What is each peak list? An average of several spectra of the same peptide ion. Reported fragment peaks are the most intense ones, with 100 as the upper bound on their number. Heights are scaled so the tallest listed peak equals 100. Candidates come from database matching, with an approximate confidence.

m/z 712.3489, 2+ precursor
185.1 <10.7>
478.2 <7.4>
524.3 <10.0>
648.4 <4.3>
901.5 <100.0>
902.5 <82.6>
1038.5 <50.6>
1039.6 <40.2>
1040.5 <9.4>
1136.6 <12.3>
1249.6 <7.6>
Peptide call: AAGWHFGDFFLR [fairly high]
Modifications: none; Elemental formula: C70H90N18O15; Theoretical neutral mass: 1422.6833 Da; Intensity explained: 63%; Source protein: Na(+)/H(+) antiporter NhaB (nhaB, P0AFA7); Position in protein: 230-241; Taxon: Escherichia coli; Order not fixed by the main ion series: A1-W4, F6-F10
Peak assignments: 901.5 is y7, 1038.5 is y8, 1039.6 is y8 13C, 1136.6 is b10, 1249.6 is b11

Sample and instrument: Sample species: Escherichia coli. Which fragmentation method? HCD. MS2 resolution: low (0.5 m/z tolerance).